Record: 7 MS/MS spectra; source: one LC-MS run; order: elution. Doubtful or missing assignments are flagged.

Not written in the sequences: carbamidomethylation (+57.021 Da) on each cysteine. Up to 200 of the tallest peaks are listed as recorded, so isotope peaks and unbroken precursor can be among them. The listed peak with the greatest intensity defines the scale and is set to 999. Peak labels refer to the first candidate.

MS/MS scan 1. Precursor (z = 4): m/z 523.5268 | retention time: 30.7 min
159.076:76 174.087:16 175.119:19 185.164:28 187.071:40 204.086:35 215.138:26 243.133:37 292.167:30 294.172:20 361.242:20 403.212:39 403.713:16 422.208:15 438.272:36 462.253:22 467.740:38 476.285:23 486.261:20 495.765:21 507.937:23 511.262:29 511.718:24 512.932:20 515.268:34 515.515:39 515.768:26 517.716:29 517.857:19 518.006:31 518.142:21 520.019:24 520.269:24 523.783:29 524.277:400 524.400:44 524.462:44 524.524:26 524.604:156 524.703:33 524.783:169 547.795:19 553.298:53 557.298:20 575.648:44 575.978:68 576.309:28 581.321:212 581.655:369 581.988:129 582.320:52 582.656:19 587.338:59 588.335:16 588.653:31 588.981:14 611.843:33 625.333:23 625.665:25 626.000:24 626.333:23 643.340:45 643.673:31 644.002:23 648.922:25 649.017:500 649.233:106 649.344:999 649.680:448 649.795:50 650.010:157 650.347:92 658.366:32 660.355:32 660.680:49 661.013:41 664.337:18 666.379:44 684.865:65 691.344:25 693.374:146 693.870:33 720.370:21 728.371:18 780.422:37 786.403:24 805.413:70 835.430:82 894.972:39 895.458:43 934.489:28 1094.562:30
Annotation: no assignments
Shortlist: unidentified
Precursor neutral mass: 2090.078 Da

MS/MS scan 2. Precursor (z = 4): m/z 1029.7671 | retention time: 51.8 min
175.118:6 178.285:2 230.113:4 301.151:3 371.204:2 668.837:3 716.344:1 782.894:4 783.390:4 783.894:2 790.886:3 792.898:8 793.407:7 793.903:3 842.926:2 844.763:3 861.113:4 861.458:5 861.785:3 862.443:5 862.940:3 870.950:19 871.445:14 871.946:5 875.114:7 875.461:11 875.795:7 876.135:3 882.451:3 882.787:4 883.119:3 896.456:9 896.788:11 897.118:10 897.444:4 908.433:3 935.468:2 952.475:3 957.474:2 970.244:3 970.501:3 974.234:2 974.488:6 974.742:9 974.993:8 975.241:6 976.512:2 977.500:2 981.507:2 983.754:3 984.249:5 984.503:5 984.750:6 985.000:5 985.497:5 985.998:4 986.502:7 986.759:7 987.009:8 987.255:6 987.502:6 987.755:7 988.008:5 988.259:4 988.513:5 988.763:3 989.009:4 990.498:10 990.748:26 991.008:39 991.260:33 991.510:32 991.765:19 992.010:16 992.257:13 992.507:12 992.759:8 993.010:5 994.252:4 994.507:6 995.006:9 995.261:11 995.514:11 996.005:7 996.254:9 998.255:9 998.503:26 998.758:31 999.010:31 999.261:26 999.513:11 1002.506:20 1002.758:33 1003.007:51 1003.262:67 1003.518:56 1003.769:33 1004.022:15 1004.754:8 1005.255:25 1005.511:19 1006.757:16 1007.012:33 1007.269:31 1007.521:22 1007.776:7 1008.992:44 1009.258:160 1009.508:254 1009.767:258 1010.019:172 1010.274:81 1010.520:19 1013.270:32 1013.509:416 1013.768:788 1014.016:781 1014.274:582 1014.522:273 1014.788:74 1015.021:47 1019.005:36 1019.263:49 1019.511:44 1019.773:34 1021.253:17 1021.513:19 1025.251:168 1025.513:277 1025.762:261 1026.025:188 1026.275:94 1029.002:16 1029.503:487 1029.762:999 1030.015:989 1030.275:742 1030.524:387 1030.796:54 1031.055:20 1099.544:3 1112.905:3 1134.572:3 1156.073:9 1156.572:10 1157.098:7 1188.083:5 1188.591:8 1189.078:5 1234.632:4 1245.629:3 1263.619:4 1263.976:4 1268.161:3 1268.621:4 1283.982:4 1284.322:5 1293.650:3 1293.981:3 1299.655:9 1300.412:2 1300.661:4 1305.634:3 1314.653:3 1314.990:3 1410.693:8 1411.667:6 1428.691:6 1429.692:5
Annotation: no assignments
Shortlist: none found
Precursor neutral mass: 4115.039 Da

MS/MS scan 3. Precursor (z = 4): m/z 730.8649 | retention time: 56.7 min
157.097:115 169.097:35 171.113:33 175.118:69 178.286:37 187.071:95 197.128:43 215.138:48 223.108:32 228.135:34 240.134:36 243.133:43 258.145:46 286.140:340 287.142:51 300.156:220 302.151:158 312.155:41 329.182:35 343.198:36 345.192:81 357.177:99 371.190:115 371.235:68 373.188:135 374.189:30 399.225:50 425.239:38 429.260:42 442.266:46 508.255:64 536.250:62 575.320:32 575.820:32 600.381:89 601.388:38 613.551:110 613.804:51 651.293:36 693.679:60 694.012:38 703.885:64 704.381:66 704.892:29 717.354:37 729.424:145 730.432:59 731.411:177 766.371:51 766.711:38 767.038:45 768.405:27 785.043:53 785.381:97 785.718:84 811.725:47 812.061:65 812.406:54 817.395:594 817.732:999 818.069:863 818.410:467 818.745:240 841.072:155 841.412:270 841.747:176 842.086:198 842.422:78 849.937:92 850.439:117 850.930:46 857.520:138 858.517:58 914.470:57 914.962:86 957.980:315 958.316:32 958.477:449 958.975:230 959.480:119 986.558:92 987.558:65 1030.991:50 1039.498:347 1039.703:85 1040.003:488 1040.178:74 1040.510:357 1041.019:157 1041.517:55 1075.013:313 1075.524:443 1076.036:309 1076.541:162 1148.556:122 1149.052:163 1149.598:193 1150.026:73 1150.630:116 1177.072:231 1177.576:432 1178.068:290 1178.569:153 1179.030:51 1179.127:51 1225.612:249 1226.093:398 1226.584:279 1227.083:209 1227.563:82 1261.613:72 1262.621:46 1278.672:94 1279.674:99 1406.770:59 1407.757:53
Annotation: no assignments
Shortlist: no confident match
Precursor neutral mass: 2919.430 Da
Seems to contain ions of: VGEIAPGFAYSEYEKEYEKEQALIR [z=4] - 157.097 b2, 175.118 y1, 286.140 b3, 399.225 b4, 600.381 y5, 729.424 y6, 857.520 y7, 986.558 y8, 1278.672 y10, 1406.770 y11

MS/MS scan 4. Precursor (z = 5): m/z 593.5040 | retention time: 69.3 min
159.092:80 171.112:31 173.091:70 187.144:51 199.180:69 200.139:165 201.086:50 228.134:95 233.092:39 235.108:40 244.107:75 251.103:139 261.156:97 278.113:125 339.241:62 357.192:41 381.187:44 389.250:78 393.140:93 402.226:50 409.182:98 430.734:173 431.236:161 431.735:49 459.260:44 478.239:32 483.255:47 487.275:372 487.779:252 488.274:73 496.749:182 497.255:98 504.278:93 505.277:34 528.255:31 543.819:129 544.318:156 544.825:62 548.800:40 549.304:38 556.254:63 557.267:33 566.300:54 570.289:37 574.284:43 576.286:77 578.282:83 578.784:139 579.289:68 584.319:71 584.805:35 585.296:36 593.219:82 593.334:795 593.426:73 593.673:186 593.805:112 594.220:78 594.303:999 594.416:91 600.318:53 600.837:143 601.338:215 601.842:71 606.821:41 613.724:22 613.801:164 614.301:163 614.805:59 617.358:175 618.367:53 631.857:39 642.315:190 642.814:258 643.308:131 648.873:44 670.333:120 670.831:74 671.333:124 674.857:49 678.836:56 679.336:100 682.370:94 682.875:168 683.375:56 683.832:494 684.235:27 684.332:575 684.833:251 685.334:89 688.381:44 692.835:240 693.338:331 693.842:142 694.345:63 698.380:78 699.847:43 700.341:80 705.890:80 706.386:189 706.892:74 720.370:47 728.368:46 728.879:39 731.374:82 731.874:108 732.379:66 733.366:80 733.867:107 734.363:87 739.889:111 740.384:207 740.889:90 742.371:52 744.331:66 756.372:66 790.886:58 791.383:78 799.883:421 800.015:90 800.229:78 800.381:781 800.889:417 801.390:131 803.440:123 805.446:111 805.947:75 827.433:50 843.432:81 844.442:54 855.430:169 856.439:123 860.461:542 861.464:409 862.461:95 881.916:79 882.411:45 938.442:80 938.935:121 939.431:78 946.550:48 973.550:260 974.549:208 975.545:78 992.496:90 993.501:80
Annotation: 159.092 W immonium, 173.091 a2, 201.086 b2, 261.156 y2, 381.187 a4, 389.250 y3, 402.226 y6^2, 409.182 b4, 430.734 y7^2, 431.236 y7^2 isotope, 431.735 y7^2 2nd isotope, 504.278 y4, 505.277 y4 isotope, 528.255 a5, 556.254 b5, 576.286 b10-H2O^2, 579.289 y25^5, 585.296 b10^2, 617.358 y5, 618.367 y5 isotope, 699.847 b13^2, 728.368 a7, 733.867 y12^2, 734.363 y12^2 isotope, 756.372 b7, 803.440 y6, 843.432 y7-NH3, 844.442 y7-NH3 isotope, 860.461 y7, 861.464 y7 isotope, 862.461 y7 2nd isotope
Shortlist:
1) AEAHFSLIHYAGTVDYNITGWLDKNK (confidence 85%)
2) anything else (confidence 15%)
Molecular formula: C136H199N35O40
Bonds covered: 14 of 25
Protein match: Myosin-2 (Myh2, G3UW82)
Protein's organism: Mus musculus
Precursor neutral mass: 2962.484 Da

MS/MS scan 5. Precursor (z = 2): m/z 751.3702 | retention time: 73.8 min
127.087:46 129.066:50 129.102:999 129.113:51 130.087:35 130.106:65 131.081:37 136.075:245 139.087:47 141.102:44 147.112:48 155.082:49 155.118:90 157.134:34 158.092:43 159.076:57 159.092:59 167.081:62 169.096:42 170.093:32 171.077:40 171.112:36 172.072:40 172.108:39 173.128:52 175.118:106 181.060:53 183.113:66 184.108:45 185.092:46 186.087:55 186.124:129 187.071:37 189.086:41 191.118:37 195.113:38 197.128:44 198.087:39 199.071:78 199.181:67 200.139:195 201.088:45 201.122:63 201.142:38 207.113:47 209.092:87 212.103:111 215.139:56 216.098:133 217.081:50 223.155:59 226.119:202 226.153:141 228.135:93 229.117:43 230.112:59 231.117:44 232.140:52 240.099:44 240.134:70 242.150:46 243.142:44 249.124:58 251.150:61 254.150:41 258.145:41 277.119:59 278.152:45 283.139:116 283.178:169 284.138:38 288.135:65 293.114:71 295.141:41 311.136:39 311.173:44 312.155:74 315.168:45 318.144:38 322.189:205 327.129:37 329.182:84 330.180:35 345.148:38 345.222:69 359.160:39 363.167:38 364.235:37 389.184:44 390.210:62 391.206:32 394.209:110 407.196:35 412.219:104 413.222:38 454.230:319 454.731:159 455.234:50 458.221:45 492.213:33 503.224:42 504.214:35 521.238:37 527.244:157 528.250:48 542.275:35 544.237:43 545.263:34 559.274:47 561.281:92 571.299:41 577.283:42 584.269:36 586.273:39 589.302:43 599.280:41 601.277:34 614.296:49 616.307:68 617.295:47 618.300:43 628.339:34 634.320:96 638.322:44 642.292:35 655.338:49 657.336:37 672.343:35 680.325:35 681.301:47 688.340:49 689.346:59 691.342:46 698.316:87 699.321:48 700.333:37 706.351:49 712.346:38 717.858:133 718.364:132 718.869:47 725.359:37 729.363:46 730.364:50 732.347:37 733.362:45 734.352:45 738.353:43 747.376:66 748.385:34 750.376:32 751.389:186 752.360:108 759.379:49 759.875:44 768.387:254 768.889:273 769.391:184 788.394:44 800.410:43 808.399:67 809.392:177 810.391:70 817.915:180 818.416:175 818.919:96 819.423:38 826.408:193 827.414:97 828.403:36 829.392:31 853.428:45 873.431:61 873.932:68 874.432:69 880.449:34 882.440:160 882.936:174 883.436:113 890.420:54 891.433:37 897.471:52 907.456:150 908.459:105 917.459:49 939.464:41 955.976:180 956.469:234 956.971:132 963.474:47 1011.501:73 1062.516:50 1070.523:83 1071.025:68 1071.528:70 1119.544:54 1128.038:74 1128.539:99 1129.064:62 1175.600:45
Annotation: no assignments
Shortlist: not identified
Precursor neutral mass: 1500.726 Da

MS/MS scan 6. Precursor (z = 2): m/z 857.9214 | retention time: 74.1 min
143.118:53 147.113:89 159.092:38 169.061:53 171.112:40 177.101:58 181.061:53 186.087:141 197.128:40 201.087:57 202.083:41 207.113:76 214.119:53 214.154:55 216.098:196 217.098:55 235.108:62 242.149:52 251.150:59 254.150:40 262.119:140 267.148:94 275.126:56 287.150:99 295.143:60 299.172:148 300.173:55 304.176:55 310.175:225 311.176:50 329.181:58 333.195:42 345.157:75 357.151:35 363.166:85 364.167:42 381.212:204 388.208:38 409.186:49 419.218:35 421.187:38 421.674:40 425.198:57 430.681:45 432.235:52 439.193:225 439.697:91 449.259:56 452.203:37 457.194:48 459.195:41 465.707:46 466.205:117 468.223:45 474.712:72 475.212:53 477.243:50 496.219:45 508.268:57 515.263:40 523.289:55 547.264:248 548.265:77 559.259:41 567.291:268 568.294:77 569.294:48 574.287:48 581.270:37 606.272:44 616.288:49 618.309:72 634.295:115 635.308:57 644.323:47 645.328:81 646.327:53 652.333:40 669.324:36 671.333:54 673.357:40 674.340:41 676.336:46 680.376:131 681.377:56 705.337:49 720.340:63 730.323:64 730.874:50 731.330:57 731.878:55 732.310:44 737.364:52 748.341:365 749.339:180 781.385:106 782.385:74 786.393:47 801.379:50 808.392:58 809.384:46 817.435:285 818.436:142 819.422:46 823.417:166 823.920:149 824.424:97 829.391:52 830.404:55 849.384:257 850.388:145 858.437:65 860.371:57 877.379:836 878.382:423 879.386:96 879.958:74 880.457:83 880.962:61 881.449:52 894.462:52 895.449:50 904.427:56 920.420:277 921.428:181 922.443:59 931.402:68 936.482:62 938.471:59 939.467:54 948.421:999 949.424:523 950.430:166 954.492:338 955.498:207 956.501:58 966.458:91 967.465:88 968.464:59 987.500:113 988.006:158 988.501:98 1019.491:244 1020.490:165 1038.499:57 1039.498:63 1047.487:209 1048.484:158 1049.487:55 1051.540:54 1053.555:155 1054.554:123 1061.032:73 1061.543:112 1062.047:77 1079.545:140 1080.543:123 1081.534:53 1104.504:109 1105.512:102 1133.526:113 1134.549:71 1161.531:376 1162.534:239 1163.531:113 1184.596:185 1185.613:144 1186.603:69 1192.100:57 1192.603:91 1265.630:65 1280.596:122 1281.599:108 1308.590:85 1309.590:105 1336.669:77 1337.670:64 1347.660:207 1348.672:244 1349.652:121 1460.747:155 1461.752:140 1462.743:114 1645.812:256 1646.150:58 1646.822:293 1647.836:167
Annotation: no assignments
Shortlist: no confident match
Precursor neutral mass: 1713.828 Da

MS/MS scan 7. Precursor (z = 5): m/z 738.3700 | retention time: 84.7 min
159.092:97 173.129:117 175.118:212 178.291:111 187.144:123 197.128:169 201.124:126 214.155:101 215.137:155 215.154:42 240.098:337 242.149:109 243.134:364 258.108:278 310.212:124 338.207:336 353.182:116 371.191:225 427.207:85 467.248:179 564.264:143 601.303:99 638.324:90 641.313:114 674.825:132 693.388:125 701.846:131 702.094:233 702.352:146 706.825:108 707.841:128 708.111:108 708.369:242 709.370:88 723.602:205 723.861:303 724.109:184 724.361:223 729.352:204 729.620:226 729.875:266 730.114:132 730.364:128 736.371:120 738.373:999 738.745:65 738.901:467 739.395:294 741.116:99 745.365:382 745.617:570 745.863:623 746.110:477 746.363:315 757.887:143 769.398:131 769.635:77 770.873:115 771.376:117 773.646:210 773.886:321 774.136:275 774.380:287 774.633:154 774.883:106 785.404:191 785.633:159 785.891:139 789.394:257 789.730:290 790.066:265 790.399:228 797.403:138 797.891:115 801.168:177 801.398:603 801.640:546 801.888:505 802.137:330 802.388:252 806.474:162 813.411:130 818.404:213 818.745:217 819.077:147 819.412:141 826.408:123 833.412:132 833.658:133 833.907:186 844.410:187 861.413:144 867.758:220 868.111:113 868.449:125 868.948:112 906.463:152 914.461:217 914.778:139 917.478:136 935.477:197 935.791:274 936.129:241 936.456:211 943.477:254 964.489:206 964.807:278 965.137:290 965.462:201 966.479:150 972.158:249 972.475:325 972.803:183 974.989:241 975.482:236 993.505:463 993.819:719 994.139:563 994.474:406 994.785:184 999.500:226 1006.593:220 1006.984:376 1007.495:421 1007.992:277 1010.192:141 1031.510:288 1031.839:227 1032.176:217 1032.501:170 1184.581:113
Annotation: no assignments
Shortlist: no reliable match
Precursor neutral mass: 3686.814 Da

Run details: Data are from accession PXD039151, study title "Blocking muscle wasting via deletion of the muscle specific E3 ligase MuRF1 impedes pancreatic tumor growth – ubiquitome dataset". Material from Mus musculus was analysed. Tibialis anterior muscles pooled per group (3-6 mice), proteins extracted and trypsin digested, diGly (K-ε-GG) peptides enriched with the PTMScan Ubiquitin Remnant Motif kit, LC-MS/MS on Orbitrap Fusion Lumos. Recorded for this sample: material: tibialis anterior muscle (pooled); extract: diGly (K-ε-GG) ubiquitin remnant peptide enrichment. The digestion used trypsin. MS instrument: Orbitrap Fusion Lumos | fragmentation: HCD.